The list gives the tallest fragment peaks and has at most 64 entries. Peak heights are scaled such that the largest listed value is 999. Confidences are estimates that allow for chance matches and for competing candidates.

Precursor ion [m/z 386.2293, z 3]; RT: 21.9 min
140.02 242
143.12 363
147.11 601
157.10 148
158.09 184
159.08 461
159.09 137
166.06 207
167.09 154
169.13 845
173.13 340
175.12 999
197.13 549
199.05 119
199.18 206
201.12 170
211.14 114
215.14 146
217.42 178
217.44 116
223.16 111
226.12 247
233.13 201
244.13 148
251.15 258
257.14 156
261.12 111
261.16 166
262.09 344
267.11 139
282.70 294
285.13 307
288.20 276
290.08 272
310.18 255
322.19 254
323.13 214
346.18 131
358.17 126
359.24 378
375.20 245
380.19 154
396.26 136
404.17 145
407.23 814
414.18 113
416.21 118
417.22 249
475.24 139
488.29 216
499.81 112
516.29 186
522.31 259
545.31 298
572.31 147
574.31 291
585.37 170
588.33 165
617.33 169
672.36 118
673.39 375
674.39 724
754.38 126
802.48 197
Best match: SAPVKPGIPYK - high, 99%
Explained intensity: 19%
Bond coverage: 6 of 10
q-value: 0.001
From protein: NAD(P) transhydrogenase, mitochondrial (NNT, P11024)
Protein positions: 45-55
Organism: Bos taurus
Observed mass: 1155.666 Da
Specificity: one end was not made by the enzyme
Fragment matches: y1 (147.11); b2 (159.08); y2 (310.18); y3 (407.23); y9^2 (499.81); y6 (674.39); y7 (802.48)

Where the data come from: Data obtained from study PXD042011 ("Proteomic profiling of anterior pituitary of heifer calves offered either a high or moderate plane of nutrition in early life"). The sample analysed here came from Bos taurus. Sample details: material: anterior pituitary; time: 21 weeks of age. Proteolysis: trypsin. The spectra come from Q Exactive HF, and fragmentation was by HCD.